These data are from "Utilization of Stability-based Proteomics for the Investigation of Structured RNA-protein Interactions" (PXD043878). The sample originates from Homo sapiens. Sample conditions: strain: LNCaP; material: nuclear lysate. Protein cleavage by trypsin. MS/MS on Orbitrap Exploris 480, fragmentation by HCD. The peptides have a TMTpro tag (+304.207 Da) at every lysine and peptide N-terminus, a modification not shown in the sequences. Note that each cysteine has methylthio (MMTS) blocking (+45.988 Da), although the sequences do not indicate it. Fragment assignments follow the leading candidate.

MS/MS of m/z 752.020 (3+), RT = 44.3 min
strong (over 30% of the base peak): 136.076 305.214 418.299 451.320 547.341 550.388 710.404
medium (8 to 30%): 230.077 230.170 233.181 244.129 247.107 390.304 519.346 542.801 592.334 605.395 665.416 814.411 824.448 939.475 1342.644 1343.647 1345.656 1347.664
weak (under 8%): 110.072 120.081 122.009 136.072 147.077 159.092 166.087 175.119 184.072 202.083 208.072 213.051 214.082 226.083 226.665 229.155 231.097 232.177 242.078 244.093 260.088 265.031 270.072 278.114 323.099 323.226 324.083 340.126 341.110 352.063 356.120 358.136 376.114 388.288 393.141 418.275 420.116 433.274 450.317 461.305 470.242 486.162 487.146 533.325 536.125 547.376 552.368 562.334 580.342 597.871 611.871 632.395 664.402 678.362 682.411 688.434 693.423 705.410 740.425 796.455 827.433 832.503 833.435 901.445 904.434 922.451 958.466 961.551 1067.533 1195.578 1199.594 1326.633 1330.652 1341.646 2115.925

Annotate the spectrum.
m/z 136.08: imm Y
m/z 202.08: internal ND-CO
m/z 230.08: internal ND
m/z 242.08: internal DGS-H2O
m/z 244.09: internal DQ
m/z 260.09: internal DGS
m/z 265.03: internal CD
m/z 278.11: internal YN
m/z 305.21: tag ion
m/z 352.06: internal SCD
m/z 358.14: internal NDQ
m/z 390.30: a1
m/z 393.14: internal YND
m/z 418.30: b1
m/z 451.32: y1
m/z 519.35: a2
m/z 547.34: b2
m/z 550.39: y2
m/z 665.42: y3
m/z 682.41: a3
m/z 710.40: b3
m/z 796.46: a4
m/z 814.41: y4
m/z 824.45: b4
m/z 901.45: y5
m/z 922.45: b5-NH3
m/z 939.48: b5
m/z 958.47: y6
m/z 1067.53: b6

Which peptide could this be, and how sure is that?
IEYNDQNDGSCDVK 99%

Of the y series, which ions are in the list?
y1, y2, y3, y4, y5 and y6.

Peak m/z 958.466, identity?
Assignment for m/z 958.466: y6, i.e. the last 6 residues (GSCDVK), charge 1+.